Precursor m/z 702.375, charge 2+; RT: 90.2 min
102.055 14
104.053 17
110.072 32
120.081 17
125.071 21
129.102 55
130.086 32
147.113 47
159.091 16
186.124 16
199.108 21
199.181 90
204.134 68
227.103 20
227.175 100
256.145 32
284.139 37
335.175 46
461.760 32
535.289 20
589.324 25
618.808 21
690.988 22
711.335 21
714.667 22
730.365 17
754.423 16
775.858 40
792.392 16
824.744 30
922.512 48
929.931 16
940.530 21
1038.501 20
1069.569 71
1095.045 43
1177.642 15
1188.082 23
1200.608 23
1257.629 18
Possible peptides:
1. PESPRFLLEMGK | 0.80
2. none of these | 0.20
Precursor neutral mass: 1402.735 Da
Fragment assignments:
102.055 14 Imm-E
104.053 17 Imm-M
110.072 32 n/a
120.081 17 Imm-F
125.071 21 n/a
129.102 55 y1-H2O
130.086 32 y1-NH3
147.113 47 y1
159.091 16 n/a
186.124 16 y2-H2O
199.108 21 a2
199.181 90 internal LL-CO
204.134 68 y2
227.103 20 b2
227.175 100 internal LL
256.145 32 n/a
284.139 37 n/a
335.175 46 y3
461.760 32 b8-H2O++
535.289 20 b9++
589.324 25 y10++
618.808 21 n/a
690.988 22 n/a
711.335 21 n/a
714.667 22 n/a
730.365 17 n/a
754.423 16 n/a
775.858 40 n/a
792.392 16 n/a
824.744 30 n/a
922.512 48 b8-H2O
929.931 16 n/a
940.530 21 b8
1038.501 20 n/a
1069.569 71 b9
1095.045 43 n/a
1177.642 15 y10
1188.082 23 n/a
1200.608 23 b10
1257.629 18 b11

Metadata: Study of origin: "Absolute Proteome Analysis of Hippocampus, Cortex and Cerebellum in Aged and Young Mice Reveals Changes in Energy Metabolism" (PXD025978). In terms of species, the sample is from Mus musculus. Label-free total protein approach proteomics comparing young (1 month) and aged (22 month) mouse brains. Hippocampus, frontal cortex and cerebellum from five animals per age group were analysed to assess age-related changes in energy metabolism and neurotransmission proteins. The sample: strain: C57BL/10J; extract: SDS lysate, MED FASP LysC and trypsin digest. Protease used: trypsin. Mass spectrometer Q Exactive HF, fragmentation HCD.